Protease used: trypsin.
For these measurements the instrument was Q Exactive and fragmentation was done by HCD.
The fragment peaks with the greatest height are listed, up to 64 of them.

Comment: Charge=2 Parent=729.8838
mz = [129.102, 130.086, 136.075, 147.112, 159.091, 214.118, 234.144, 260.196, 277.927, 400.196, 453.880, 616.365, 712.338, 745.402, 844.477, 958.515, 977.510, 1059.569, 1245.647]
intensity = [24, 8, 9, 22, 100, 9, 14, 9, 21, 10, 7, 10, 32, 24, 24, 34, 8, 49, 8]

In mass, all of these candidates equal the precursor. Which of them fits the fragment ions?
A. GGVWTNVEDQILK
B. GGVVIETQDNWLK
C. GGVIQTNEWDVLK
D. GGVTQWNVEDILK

(A)
For the b and y ions, the match counts are 10 for A, 4 for B, 4 for C and 4 for D.

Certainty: high, 99%
Peaks accounted for: 159.091 [imm W], 1059.569 [y9], 958.515 [y8], 745.402 [y6], 129.102 [y1-H2O], 844.477 [y7], 147.112 [y1], 400.196 [b4], 616.365 [y5], 214.118 [b3], 260.196 [y2], 130.086 [y1-NH3], 1245.647 [y10]